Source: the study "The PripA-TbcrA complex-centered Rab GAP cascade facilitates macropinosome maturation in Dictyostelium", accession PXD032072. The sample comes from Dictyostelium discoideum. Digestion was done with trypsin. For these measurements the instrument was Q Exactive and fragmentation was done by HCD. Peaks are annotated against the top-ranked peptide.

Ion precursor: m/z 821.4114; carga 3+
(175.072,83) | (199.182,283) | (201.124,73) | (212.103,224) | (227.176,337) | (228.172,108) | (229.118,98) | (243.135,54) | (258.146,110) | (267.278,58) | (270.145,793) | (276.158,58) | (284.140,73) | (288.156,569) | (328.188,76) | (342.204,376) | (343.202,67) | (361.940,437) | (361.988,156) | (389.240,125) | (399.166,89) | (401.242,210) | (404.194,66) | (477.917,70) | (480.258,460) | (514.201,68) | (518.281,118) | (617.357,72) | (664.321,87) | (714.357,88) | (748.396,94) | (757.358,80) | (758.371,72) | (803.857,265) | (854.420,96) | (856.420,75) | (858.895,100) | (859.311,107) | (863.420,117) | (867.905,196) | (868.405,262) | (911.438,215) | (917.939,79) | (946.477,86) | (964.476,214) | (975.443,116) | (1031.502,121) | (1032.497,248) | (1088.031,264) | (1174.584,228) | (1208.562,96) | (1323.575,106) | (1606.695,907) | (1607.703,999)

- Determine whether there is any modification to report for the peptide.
  No modification to report.

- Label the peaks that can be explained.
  [(1607.703, "y13 13C"), (1606.695, "y13"), (270.145, "b3-H2O"), (288.156, "b3"), (342.204, "internal LLD"), (227.176, "internal IL"), (199.182, "internal IL-CO"), (803.857, "y13²⁺"), (1088.031, "y18²⁺"), (868.405, "y14²⁺ 13C"), (964.476, "y8"), (401.242, "b4"), (867.905, "y14²⁺"), (389.240, "y3"), (1031.502, "y17²⁺"), (518.281, "y4"), (863.420, "y7"), (258.146, "y2-H2O"), (228.172, "internal VK"), (1323.575, "y11"), (858.895, "y14-H2O²⁺"), (229.118, "internal LD"), (1208.562, "y10"), (748.396, "y6"), (399.166, "internal PWD"), (946.477, "y8-H2O"), (175.072, "b2"), (328.188, "internal LDV"), (201.124, "internal SI"), (284.140, "internal PW"), (617.357, "y5"), (343.202, "internal DVK"), (276.158, "y2"), (243.135, "internal EL")]

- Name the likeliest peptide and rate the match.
  * SSILLDVKPWDDETDMVELEK [99%]

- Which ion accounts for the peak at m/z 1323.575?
  The signal at m/z 1323.575 is annotated y11: the last 11 residues (DDETDMVELEK), charge 1+.